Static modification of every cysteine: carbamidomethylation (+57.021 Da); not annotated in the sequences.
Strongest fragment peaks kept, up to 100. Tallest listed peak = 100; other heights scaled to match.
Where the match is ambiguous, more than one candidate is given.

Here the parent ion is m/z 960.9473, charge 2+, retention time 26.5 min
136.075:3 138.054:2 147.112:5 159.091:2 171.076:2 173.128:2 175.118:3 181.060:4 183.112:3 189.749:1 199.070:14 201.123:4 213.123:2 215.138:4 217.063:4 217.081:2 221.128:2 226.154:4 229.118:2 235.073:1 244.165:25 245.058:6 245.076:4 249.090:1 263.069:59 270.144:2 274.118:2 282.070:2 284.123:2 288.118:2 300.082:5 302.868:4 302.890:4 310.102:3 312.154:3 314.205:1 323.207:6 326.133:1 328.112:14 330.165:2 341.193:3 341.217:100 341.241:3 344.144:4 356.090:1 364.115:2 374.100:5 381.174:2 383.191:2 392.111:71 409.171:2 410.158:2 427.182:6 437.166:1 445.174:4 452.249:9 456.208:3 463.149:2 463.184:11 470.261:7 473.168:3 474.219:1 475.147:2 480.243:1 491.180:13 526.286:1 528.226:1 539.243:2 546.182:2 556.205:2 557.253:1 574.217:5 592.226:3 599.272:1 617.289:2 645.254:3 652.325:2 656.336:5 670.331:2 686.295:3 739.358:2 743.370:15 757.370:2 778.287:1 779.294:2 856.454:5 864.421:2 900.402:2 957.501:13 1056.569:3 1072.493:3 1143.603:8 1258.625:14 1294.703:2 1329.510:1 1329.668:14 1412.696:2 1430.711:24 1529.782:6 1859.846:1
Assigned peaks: 147.112 is y1, 244.165 is y2, 341.217 is y3, 470.261 is y4, 656.336 is y5, 743.370 is y6, 856.454 is y7, 957.501 is y8, 1056.569 is y9, 1143.603 is y10, 1258.625 is y11, 1329.668 is y12, 1430.711 is y13, 1529.782 is y14, 263.069 is b2, 392.111 is b3, 491.180 is b4, 592.226 is b5, 778.287 is b7, 226.154 is y2-H2O, 323.207 is y3-H2O, 452.249 is y4-H2O, 1412.696 is y13-H2O, 199.070 is b2-CH4SO, 245.058 is b2-H2O, 328.112 is b3-CH4SO, 374.100 is b3-H2O, 427.182 is b4-CH4SO, 473.168 is b4-H2O, 528.226 is b5-CH4SO, 574.217 is b5-H2O, 645.254 is b6-H2O, 235.073 is a2, 364.115 is a3, 463.184 is a4, 173.128 is int(VT-CO), 183.112 is int(VT-H2O), 201.123 is int(VT), 215.138 is int(TL), 217.081 is int(DE-CO), 229.118 is int(EV), 245.076 is int(DE), 274.118 is int(SW), 288.118 is int(TAD), 312.154 is int(EVT-H2O), 314.205 is int(VTL), 326.133 is int(DEV-H2O), 330.165 is int(EVT), 344.144 is int(DEV), 159.091 is immonium W
First choice: M[Oxidation]DEVTADSVTLSWEPPK (prob. 0.99)
Elemental formula: C83H129N19O31S
Mass error: -1.2 ppm
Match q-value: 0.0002
From protein: Titin (Ttn, A2ASS6)
Residues: 24039-24055
Species: Mus musculus
Observed mass: 1919.880 Da

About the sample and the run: Sample species: Mus musculus. Experimental condition: genotype: wild type; treatment: anti-MCCA antibody pull-down. Digest: trypsin. Which instrument and fragmentation? Q Exactive and HCD.